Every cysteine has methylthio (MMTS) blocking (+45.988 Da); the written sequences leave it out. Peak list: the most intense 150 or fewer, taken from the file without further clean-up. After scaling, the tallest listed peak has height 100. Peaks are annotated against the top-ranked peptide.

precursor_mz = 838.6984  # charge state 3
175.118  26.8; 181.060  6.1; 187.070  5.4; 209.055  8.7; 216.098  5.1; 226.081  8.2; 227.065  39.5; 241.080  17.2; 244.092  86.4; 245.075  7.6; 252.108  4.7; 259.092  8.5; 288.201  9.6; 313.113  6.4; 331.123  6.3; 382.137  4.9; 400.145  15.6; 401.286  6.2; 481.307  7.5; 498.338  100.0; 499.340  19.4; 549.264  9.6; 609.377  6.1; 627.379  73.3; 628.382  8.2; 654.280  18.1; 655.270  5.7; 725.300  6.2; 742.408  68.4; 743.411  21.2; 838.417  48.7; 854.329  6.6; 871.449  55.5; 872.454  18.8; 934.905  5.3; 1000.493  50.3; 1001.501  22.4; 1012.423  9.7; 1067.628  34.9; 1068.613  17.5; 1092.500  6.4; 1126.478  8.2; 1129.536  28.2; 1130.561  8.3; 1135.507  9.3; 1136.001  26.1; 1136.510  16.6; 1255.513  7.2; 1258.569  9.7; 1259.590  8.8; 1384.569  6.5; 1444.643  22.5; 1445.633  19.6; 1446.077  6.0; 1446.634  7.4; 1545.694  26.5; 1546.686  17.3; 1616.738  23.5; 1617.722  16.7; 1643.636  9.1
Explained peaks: y_1 175.118, y_2 288.201, y_3 401.286, y_4 498.338, y_5 627.379, y_6 742.408, y_7 871.449, y_8 1000.493, y_9 1129.536, y_10 1258.569, y_12 1444.643, y_13 1545.694, y_14 1616.738, y_20++ 1135.507, b_2 244.092, b_3 331.123, b_11 1126.478, b_12 1255.513, b_13 1384.569, y_4-NH3 481.307, y_5-H2O 609.377, b_2-H2O 226.081, b_2-NH3 227.065, b_3-H2O 313.113, b_4-H2O 400.145, a_2 216.098, internal-GE 187.070, internal-EE-H2O 241.080, internal-ED 245.075, internal-NH 252.108, internal-EE 259.092, y_4 isotope 499.340, y_5 isotope 628.382, y_6 isotope 743.411, y_7 isotope 872.454, y_8 isotope 1001.501, y_20++ isotope 1136.001, y_20++ 2nd isotope 1136.510, y_13 isotope 1546.686
Sequence: DQSSIDNHATGEEEEEDEPLLR via the M+1 peak
How sure: toss-up, 60%
Not ruled out: DQSSIDN[Deamidated]HATGEEEEEDEPLLR [long shot, 25%]
The extra dalton could be deamidation or an isotope peak.
From protein: Intermembrane lipid transfer protein VPS13 (VPS13, Q07878)

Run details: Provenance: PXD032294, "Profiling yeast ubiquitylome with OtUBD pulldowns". The material is from Saccharomyces cerevisiae. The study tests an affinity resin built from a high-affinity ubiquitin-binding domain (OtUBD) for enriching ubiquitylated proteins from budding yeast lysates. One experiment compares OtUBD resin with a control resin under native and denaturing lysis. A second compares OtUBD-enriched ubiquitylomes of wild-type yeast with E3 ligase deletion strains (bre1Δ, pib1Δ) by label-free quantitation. Sample details: material: whole cell lysate, affinity pulldown eluate; medium: YPD; time: mid-exponential phase. enzyme=trypsin. Acquisition instrument: Q Exactive.